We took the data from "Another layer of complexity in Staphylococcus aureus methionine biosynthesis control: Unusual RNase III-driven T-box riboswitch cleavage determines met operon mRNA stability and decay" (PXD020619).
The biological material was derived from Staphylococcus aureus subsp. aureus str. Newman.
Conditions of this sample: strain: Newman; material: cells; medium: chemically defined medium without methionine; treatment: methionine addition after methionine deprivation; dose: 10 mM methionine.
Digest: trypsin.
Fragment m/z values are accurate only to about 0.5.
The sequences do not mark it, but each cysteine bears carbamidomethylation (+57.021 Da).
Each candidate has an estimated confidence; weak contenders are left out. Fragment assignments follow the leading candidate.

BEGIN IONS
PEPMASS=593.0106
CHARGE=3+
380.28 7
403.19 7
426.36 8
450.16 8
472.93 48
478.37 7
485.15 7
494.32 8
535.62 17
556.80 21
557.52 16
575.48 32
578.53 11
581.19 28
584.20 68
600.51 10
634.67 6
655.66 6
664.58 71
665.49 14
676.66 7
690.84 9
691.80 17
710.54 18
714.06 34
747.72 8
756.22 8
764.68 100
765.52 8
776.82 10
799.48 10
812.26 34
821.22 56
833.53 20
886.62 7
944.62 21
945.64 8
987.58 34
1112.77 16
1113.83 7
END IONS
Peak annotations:
  710.54 y6
  944.62 y8
  472.93 y8++
  1112.77 y10
  556.80 y10++
  600.51 y11++
  664.58 y13++
  714.06 y14++
  764.68 y15++
  821.22 y16++
  578.53 b6
  833.53 b9
  634.67 b13++
  690.84 b14++
  747.72 b15++
  812.26 b16++
  380.28 y3-NH3
  655.66 y13-H2O++
  945.64 y8 iso1
  1113.83 y10 iso1
Suggested sequence: K[Label:13C(6)15N(2)]ITVGASPAPHAEILEK[Label:13C(6)15N(2)]
Estimated confidence: 99%
Modified residues: a heavy SILAC label on K1 and a heavy SILAC label on K17 | Elemental formula: C67[13C]12H133N17[15N]4O24 | Calculated mass: 1776.0116 Da | Mass error: -0.9 ppm | Bond coverage: 12 of 16 | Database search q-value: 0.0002 | From protein: Lipoprotein (NWMN_0782, A0A0H3K6X5) | Observed mass: 1776.010 Da | Residues the ladder does not order: G5-A6, P8-A9, P10-H11, A12-E13